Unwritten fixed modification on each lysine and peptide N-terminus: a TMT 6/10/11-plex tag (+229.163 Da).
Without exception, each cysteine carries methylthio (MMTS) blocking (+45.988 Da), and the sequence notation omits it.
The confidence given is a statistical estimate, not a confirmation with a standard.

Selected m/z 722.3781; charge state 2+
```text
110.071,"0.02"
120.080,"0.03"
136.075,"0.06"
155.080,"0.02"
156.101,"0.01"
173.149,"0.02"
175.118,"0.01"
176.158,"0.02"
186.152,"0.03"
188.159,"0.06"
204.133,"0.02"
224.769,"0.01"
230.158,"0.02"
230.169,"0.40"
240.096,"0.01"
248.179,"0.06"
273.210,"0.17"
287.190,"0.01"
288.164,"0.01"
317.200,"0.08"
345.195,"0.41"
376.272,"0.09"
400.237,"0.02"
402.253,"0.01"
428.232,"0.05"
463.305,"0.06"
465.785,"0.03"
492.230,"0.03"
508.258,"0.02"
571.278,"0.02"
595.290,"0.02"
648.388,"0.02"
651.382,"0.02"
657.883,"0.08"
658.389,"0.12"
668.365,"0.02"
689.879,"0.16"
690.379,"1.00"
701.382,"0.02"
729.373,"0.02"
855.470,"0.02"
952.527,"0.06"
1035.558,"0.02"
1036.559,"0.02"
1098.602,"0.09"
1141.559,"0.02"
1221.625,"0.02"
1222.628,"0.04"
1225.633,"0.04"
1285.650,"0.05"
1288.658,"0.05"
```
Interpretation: DM[Oxidation]PGFSTSK
Probability correct: 99%
PTMs: oxidation on M2; Precursor mass error: -4.5 ppm; Explained intensity: 62%; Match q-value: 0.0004; Protein's organism: Rattus norvegicus; Precursor neutral mass: 1442.742 Da
Assigned peaks: 376.272: y1; 463.305: y2; 651.382: y4; 855.470: y6; 952.527: y7; 345.195: b1; 492.230: b2; 1035.558: y8-CH4SO; 428.232: b2-CH4SO; 571.278: b3-H2O; 729.373: b5-CH4SO; 317.200: a1; 690.379: precursor-CH4SO(2+); 120.080: imm(F); 230.169: intact tag; 1036.559: y8-CH4SO iso1

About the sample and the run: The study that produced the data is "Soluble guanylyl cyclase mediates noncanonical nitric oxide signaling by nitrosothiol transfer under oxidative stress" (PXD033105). Organisms in this study: Mus musculus and Rattus norvegicus. Cleaved with trypsin. The experiment used Q Exactive HF as its mass spectrometer.